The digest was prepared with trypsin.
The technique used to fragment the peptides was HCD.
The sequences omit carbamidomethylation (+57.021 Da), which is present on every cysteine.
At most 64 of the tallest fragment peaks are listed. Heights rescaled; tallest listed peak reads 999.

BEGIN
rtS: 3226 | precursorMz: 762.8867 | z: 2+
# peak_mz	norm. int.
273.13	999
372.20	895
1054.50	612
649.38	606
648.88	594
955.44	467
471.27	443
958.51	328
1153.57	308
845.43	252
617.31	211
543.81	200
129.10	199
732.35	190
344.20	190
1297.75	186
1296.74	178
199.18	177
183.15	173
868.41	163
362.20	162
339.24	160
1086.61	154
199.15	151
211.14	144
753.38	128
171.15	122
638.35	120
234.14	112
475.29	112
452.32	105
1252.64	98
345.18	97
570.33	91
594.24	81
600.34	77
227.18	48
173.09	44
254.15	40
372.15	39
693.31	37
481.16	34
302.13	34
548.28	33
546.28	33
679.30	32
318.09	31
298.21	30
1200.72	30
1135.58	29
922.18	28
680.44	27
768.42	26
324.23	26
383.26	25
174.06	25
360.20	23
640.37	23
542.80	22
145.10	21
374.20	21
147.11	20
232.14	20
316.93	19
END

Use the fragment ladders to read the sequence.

The neutral mass of the precursor (m/z 762.8867, 2+) is 1523.759 Da.

y series, reading in from the C-terminus, initial value water plus a proton (19.018):
y1 147.11: +128.09 = K
y2 234.14: +87.03 = S
y3 362.20: +128.06 = Q
y4 475.29: +113.09 = L/I
y5 638.35: +163.06 = Y
y6 753.38: +115.03 = D
y7 868.41: +115.03 = D
y8 955.44: +87.03 = S
y9 1054.50: +99.06 = V
y10 1153.57: +99.07 = V
y11 1252.64: +99.07 = V
Difference between MH+ and the last y ion: 272.13 = residues left unassigned

b ions: N-terminus first, starting mass one proton (1.007):
b1 174.06: +173.05 = M with the terminal +42.01
b2 273.13: +99.07 = V
b3 372.20: +99.07 = V
b4 471.27: +99.07 = V
b5 570.33: +99.06 = V

The peptide (ac)-MVVVVSDDYLQSK is the match, with a theoretical mass of 1523.754 Da. Note that the steps do not separate L from I.

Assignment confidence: 0.99
Peak identities:
ion	m/z
y1-H2O	129.10
y1	147.11
internal VV-CO	171.15
b1	174.06
internal VV	199.15
y2	234.14
b2	273.13
internal VVV	298.21
internal VSD	302.13
internal SDD	318.09
a3	344.20
y3-NH3	345.18
y3	362.20
b3	372.20
b4	471.27
y4	475.29
internal SDDY	481.16
b5	570.33
y5	638.35
y6	753.38
y7	868.41
y8	955.44
y9	1054.50
y10	1153.57
y11	1252.64